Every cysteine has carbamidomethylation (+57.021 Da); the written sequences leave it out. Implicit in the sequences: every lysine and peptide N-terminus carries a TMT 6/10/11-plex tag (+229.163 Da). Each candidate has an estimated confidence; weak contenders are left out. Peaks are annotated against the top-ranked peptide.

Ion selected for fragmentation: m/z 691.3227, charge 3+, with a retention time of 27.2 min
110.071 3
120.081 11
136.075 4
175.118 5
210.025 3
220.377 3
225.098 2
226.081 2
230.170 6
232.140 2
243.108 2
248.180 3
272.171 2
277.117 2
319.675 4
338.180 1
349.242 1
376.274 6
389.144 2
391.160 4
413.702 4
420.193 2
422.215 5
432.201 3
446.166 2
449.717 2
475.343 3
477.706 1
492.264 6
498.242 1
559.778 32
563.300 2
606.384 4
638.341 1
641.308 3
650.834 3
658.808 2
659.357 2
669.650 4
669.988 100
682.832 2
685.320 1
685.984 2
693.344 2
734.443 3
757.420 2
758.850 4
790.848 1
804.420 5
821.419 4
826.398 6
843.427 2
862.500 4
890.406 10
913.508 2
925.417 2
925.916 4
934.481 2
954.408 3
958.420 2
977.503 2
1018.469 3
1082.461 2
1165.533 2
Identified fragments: 120.081 -> F immonium; 175.118 -> y1; 230.170 -> cleaved tag; 349.242 -> a1; 391.160 -> internal DAGF; 413.702 -> y7-NH3^2+; 422.215 -> y7^2+; 432.201 -> y3; 492.264 -> b2; 559.778 -> y10^2+; 563.300 -> b3; 669.988 -> p-CH4SO^3+; 685.320 -> p-H2O^3+; 758.850 -> y14-CH4SO^2+; 790.848 -> y14^2+; 826.398 -> y7-NH3; 843.427 -> y7; 890.406 -> b6-CH4SO; 954.408 -> b6; 1018.469 -> b8-CH4SO; 1082.461 -> b8; 1165.533 -> b9-CH4SO
Match: FDAEM(+15.99)DAGFPASRPCR, 90%
Mods: oxidation on M5; Chemical formula: C85[13C]4H135N24[15N]O28S2; Precursor mass error: +0.4 ppm; Matched intensity: 67%; Backbone bonds with an ion: 7 of 15; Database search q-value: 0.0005; Species: Oceanidesulfovibrio marinus; Order not shown by the fragments: F1-D2, E4-D6, A7-G8, P10-R13, P14-C15

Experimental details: Derived from Oceanidesulfovibrio marinus. Conditions of this sample: run type: fraction series; strain: CS1; material: cells. Digestion was done with trypsin. Fragmentation: HCD; instrument: Q Exactive Plus.